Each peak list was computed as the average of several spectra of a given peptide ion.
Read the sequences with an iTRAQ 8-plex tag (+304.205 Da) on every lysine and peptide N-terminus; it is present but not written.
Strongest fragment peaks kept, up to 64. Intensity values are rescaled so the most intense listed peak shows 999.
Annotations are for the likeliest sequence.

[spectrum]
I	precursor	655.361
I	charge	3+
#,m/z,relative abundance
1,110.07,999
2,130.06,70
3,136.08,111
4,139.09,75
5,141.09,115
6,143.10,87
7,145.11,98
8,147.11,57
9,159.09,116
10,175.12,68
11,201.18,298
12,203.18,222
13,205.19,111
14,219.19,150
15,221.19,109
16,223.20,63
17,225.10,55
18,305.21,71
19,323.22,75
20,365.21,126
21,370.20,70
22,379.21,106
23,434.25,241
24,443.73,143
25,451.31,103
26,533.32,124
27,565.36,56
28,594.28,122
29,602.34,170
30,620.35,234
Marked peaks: 451.31 = y1 +K, 434.25 = b1 +E, 533.32 = b2 +V, 620.35 = b3 +S, 379.21 = b4^2 +H, 443.73 = b5^2 +E, 594.28 = b7^2 +WD, 602.34 = b3-18, 370.20 = b4-18^2, 225.10 = int SH, 110.07 = immonium H, 159.09 = immonium W, 305.21 = whole tag
Rank 1: EVSHEWDLVNK
ID confidence: 0.99
Could also be: none in contention
Elemental formula: C74[13C]14H138N22[15N]2O26
Calculated mass: 1963.0624 Da
Share of listed intensity explained: 57%
Bonds covered: 7 of 10
Residues whose order the peaks leave open: W6-D7, L8-N10

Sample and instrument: The origin of the sample is Arabidopsis thaliana. Acquired with HCD fragmentation.